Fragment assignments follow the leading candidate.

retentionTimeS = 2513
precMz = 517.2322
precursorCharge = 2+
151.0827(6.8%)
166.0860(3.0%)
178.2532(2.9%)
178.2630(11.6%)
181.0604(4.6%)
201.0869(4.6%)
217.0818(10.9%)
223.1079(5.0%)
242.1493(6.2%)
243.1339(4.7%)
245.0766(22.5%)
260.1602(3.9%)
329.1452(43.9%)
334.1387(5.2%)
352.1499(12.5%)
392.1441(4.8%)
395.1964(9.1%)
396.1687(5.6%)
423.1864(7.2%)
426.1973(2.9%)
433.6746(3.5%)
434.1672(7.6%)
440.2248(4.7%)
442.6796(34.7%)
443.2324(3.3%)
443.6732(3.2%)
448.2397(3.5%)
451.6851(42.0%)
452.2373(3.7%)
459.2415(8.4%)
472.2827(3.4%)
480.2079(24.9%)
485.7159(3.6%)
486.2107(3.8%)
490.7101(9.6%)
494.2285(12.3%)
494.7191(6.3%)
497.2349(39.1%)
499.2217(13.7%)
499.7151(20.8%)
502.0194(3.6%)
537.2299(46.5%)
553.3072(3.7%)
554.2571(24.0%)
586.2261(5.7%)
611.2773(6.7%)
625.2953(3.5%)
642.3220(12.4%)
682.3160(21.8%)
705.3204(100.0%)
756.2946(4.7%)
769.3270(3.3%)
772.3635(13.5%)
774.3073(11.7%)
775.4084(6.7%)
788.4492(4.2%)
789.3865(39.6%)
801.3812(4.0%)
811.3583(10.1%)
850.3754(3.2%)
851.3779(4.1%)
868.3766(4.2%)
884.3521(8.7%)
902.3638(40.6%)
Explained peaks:
mz,ion
166.0860,y1 +F
223.1079,y2 +G
352.1499,y3 +E
423.1864,y4 +A
480.2079,y5 +G
537.2299,y6 +G
705.3204,y8 +PA
201.0869,b2 +AE
329.1452,b3 +Q
426.1973,b4 +P
497.2349,b5 +A
554.2571,b6 +G
611.2773,b7 +G
682.3160,b8 +A
811.3583,b9 +E
868.3766,b10 +G
334.1387,y3-H2O
850.3754,b10-H2O
Possible peptides:
1. AEQPAGGAEGF, very high, 99%
Elemental formula: C44H64N12O17
Error: -1.3 ppm
Backbone bonds with an ion: 9 of 10
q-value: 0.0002
Source protein: Golgi reassembly-stacking protein 1 (GORASP1, Q9BQQ3)
Protein positions: 7-17
Measured neutral mass: 1032.450 Da

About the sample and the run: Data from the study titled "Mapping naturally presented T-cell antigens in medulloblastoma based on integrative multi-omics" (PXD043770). The sample originates from Homo sapiens. Sample conditions: material: brain tumor tissue; clinical group: medulloblastoma; extract: HLA class I immunoprecipitation (W6/32). Proteolytic digestion was not part of the sample preparation. For these measurements the instrument was Orbitrap Fusion Lumos and fragmentation was done by CID.